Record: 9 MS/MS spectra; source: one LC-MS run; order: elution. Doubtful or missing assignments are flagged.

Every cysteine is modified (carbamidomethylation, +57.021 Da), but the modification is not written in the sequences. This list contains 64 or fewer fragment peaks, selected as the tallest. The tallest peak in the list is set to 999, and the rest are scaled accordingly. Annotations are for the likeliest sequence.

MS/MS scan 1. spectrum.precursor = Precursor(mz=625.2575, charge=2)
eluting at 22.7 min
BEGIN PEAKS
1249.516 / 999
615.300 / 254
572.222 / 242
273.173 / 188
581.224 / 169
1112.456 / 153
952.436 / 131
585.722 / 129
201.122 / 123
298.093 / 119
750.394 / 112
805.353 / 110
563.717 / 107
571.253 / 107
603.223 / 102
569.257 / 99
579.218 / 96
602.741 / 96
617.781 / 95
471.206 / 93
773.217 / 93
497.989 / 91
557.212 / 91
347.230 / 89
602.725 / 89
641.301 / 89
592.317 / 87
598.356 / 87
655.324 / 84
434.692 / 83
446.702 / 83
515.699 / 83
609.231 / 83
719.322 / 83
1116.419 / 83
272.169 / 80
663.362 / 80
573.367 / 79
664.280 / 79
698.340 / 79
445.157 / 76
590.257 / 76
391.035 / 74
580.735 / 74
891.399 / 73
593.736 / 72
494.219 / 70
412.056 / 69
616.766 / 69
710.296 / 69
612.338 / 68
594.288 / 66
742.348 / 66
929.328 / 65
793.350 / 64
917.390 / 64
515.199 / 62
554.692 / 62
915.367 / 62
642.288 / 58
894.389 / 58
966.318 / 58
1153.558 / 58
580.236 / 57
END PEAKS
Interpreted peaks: parent 1249.516, y8 1112.456, y7 952.436, b2 298.093, y6 805.353, b3 445.157, y5 642.288
Proposed peptide: HCFYTAYCK
Reliability: highly likely
Lower-ranked matches: none found
Precursor error: -4.1 ppm | Stretches of unproven order: T5-K9

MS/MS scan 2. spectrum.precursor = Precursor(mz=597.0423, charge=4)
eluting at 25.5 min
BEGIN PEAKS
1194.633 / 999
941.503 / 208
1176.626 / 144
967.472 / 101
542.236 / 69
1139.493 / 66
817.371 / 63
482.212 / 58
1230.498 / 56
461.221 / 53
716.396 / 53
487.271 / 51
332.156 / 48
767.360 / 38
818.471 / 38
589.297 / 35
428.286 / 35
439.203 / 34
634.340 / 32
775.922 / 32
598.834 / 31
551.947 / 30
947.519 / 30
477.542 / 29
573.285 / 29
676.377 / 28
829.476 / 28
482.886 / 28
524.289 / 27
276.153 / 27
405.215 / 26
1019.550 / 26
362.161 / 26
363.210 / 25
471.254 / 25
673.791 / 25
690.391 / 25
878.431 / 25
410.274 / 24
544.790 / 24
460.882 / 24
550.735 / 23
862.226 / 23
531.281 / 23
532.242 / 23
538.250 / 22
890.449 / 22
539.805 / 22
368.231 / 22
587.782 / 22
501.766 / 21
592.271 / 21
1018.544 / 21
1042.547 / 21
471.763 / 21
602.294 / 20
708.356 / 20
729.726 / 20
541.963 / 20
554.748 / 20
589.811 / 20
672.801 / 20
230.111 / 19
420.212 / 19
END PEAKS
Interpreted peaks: y8 941.503, b9^2+ 542.236, b12^3+ 482.212, b10 1230.498, y6 716.396, y8^2+ 471.254, y9 1042.547
Proposed peptide: SDRELHGQCM(+15.99)ITPQAQQEIK
Reliability: highly likely
Lower-ranked matches: none found
Precursor error: +7.9 ppm | Stretches of unproven order: S1-C9, P13-Q14, A15-K20

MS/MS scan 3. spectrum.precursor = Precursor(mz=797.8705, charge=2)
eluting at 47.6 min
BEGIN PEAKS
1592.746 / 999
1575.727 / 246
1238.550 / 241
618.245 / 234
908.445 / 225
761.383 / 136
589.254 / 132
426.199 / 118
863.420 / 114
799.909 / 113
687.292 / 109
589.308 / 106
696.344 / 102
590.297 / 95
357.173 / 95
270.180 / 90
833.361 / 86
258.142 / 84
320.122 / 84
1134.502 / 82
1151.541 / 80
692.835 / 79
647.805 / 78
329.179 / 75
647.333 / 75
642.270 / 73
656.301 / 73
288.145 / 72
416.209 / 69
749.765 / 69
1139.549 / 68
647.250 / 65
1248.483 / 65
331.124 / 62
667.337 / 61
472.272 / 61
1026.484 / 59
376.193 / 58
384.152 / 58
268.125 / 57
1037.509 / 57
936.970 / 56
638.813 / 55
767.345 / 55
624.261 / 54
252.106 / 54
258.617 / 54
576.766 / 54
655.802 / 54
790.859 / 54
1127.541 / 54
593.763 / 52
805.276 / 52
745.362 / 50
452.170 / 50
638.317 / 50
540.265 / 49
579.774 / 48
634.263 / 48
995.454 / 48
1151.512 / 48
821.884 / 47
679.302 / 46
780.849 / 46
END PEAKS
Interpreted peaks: y11 1238.550, y8 908.445, y7 761.383, b5-18 426.199, b7 687.292, b4 357.173, a3 258.142, y10-17 1134.502, y10 1151.541, a4 329.179, y6 647.333, int. SNE 331.124, b3-18 268.125, y9 1037.509
Proposed peptide: DGLASNEFNDNSALK
Reliability: highly likely
Lower-ranked matches: none found
Precursor error: -0.4 ppm | Stretches of unproven order: D1-A4, D10-K15

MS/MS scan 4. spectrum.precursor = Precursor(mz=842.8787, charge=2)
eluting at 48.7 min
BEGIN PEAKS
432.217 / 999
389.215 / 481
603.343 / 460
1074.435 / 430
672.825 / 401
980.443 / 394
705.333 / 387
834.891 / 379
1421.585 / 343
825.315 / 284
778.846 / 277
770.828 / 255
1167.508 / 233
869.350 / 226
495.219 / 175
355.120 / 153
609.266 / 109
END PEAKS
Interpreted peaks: b4 432.217, y8 980.443, b7 705.333, y4 495.219, y5 609.266
Proposed peptide: NIFGSGELEENSTCK
Reliability: highly likely
Lower-ranked matches: none found
Precursor error: +1.1 ppm | Stretches of unproven order: N1-G4, S5-E7, L8-E10, S12-K15

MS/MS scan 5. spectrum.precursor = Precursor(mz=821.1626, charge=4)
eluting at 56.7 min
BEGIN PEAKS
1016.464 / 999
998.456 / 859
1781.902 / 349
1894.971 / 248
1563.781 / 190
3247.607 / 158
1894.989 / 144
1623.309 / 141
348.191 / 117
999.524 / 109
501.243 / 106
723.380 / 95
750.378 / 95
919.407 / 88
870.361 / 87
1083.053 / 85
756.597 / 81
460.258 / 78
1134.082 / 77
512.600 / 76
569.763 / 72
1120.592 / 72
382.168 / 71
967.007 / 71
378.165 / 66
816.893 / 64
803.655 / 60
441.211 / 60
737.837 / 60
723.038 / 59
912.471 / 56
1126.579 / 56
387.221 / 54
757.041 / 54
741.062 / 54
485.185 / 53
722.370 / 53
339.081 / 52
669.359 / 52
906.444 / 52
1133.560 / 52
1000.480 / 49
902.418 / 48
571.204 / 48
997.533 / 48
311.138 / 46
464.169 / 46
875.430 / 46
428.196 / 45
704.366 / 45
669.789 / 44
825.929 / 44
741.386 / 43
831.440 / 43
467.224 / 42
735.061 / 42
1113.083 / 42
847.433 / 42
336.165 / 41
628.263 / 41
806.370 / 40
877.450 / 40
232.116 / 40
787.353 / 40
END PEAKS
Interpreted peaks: y10 1016.464, y10-18 998.456, b16 1781.902, b17 1894.971, b14 1563.781, b3 348.191, y9 919.407, b20^2+ 1083.053, int. QFAL 460.258, parent-17^4+ 816.893, b20^3+ 722.370, b18^2+ 997.533, y7-18 787.353
Proposed peptide: AYLYDNKKPEAAAQFALVNGTPGGTSSYGYK
Reliability: highly likely
Lower-ranked matches: none found
Precursor error: +5.2 ppm | Stretches of unproven order: A1-L3, Y4-Q14, F15-A16, N19-G20, G23-K31

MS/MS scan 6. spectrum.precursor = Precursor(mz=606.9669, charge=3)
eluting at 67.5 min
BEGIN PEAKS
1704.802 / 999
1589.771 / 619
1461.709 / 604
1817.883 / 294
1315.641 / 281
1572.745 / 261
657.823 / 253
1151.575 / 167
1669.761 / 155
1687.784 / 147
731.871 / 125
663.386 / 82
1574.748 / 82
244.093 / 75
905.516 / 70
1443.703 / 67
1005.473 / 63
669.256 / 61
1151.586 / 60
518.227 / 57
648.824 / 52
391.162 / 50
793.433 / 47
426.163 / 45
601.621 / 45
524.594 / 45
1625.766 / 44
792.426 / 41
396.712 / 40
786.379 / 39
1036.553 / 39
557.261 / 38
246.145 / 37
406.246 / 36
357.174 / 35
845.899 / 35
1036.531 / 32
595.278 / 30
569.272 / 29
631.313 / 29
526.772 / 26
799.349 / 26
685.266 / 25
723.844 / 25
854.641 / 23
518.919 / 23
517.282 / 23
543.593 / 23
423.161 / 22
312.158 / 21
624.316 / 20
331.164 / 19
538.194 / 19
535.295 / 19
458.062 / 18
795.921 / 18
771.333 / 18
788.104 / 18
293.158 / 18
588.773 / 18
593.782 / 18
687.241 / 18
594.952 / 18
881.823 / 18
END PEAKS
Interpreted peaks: y13 1704.802, y12 1589.771, y11 1461.709, parent 1817.883, y12-17 1572.745, y10^2+ 657.823, y9 1151.575, y13-17 1687.784, y5 663.386, int. DQ 244.093, y7 905.516, y11-18 1443.703, int. EKEM 518.227, y10-18^2+ 648.824, int. DQF 391.162, y6 13C 793.433, int. FYD 426.163, y6 792.426, y6^2+ 396.712, y12-18^2+ 786.379, y8 1036.553, y3 406.246, b3 357.174, y4-18 517.282, y4 535.295
Proposed peptide: IDQFYDMIEKEMKK as its M+1 isotope
Reliability: highly likely
Lower-ranked matches: none found
Stretches of unproven order: M12-K14

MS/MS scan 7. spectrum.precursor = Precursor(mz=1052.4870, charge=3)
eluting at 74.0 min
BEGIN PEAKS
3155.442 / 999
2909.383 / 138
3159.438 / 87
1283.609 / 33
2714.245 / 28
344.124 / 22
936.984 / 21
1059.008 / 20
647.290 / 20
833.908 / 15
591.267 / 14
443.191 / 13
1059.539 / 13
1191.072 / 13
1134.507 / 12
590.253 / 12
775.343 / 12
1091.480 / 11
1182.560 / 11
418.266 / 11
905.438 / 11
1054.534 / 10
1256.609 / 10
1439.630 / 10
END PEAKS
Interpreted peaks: parent 3155.442, y25 2909.383, y22^2+ 1283.609, b3 344.124, b6 647.290, y14^2+ 833.908, b4 443.191, y20^2+ 1191.072, y19^2+ 1134.507, b5 590.253, b7 775.343, y20-17^2+ 1182.560, y4 418.266, b25-18^2+ 1439.630
Proposed peptide: MDPVFGQLSFDDHEQIVFCNDKDTGLK
Reliability: highly likely
Lower-ranked matches: none found
Precursor error: +0.5 ppm | Stretches of unproven order: M1-D2, S9-H13, E14-D23, T24-K27

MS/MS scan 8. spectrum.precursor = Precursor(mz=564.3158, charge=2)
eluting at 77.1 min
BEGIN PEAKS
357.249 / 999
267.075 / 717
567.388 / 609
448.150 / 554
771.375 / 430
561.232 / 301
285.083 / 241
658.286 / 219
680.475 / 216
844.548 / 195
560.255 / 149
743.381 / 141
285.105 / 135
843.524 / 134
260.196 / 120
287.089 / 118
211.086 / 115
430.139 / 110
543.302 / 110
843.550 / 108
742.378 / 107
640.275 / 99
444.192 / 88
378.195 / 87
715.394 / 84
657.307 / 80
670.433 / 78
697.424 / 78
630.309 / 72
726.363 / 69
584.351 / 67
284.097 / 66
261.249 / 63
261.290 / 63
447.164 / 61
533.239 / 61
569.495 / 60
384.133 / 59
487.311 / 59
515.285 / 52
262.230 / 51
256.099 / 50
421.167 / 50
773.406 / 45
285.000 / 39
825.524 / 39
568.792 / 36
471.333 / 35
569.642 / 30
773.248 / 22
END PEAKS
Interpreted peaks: y3 357.249, b6 771.375, b5 658.286, a6 743.381, b5-18 640.275, y7 825.524
Proposed peptide: (+42.01)-MENQILIPK
Reliability: about even
Lower-ranked matches: none found

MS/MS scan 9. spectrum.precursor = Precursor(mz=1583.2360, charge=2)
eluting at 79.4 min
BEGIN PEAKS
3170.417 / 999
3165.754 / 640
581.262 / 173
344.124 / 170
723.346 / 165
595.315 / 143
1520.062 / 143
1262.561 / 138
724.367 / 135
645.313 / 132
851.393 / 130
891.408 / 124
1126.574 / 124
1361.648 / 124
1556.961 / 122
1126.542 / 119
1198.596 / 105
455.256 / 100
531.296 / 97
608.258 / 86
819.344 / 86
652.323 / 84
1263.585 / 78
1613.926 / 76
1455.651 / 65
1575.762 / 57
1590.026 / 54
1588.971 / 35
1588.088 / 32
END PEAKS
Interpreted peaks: y4 581.262, y6 723.346, y7 851.393, y9 1126.542, b5 608.258, y12 1455.651
Proposed peptide: SIEDYDLAINQSVVYEEAFQQAAENYR
Reliability: about even
Lower-ranked matches: none found

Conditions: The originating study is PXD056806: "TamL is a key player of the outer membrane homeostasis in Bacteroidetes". Source species: Flavobacterium johnsoniae. Outer membrane or OMV proteins digested by FASP with trypsin; nanoLC (C18 Aurora 25 cm, 60 min gradient) on timsTOF Pro with DDA-PASEF. Experimental condition: medium: CYE medium. Cleavage enzyme: trypsin. For these measurements the instrument was timsTOF Pro.